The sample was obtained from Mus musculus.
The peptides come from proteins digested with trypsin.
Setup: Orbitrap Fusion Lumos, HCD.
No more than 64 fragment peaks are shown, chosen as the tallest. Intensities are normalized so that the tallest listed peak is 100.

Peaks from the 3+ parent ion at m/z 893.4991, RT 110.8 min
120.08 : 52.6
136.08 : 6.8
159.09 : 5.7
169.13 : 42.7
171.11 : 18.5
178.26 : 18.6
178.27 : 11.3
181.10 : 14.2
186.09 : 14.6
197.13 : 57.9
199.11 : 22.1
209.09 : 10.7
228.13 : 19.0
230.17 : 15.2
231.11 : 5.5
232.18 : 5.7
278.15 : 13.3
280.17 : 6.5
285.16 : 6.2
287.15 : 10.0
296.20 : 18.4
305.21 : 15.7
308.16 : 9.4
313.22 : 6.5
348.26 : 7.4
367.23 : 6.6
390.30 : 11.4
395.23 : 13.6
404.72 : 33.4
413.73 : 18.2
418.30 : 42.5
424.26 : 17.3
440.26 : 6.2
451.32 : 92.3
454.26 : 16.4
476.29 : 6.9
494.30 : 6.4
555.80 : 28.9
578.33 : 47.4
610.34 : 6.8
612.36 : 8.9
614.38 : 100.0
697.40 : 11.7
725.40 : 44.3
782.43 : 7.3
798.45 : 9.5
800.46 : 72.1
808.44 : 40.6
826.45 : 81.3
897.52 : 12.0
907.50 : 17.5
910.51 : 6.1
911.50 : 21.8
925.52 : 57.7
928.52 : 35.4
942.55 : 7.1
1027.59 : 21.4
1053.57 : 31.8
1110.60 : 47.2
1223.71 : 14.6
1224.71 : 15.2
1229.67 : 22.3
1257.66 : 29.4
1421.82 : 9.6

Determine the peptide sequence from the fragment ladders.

Precursor m/z = 893.4991, charge = 3+, neutral mass = 2677.475 Da.

y series | from C-terminus | start H2O + H+ (19.018):
y1 451.32: +432.30 = K(+304.21)
y2 614.38: +163.06 = Y
y3 800.46: +186.08 = W
y4 928.52: +128.06 = Q
y5 1027.59: +99.07 = V
y7 1223.71: +196.12 = possibly P + V (order not shown)
y9 1421.82: +198.11 = possibly P + T (order not shown)
From the end of the y ladder to the whole peptide (MH+): 1256.66 = an unassigned stretch

The b ladder begins at 1.007 (a proton) and is read from the N-terminus:
b1 418.30: +417.29 = L/I with the terminal +304.21
b2 578.33: +160.03 = C(+57.02)
b3 725.40: +147.07 = F
b4 826.45: +101.05 = T
b5 925.52: +99.07 = V
b6 1053.57: +128.05 = Q
b7 1110.60: +57.03 = G
b8 1257.66: +147.06 = F

Sequence with mass gaps: (+304.21)-LC(+57.02)FTVQGF[198.11 Da][196.12 Da]VQWYK(+304.21). Each L may be isoleucine.

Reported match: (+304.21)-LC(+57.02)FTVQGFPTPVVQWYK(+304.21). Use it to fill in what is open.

- PT: calculated 198.100, observed 198.11
- PV: calculated 196.121, observed 196.12
Total: 2677.459 Da calculated, 2677.475 Da from the precursor.

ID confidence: 0.99
Ions assigned: [(120.08, "F immonium"), (136.08, "Y immonium"), (159.09, "W immonium"), (169.13, "int(PV-CO)"), (171.11, "int(PT-CO)"), (181.10, "int(PT-H2O)"), (186.09, "int(QG)"), (197.13, "int(PV)"), (199.11, "int(PT)"), (228.13, "int(VQ)"), (285.16, "int(VQG)"), (296.20, "int(PVV)"), (305.21, "cleaved tag"), (390.30, "a1"), (395.23, "int(PTPV)"), (418.30, "b1"), (424.26, "int(PVVQ)"), (451.32, "y1"), (494.30, "int(PTPVV)"), (578.33, "b2"), (610.34, "int(PVVQW)"), (612.36, "y7²⁺"), (614.38, "y2"), (697.40, "a3"), (725.40, "b3"), (798.45, "a4"), (800.46, "y3"), (808.44, "b4-H2O"), (826.45, "b4"), (897.52, "a5"), (907.50, "b5-H2O"), (910.51, "y4-H2O"), (911.50, "y4-NH3"), (925.52, "b5"), (928.52, "y4"), (1027.59, "y5"), (1053.57, "b6"), (1110.60, "b7"), (1223.71, "y7"), (1224.71, "y7+i"), (1229.67, "a8"), (1257.66, "b8"), (1421.82, "y9")]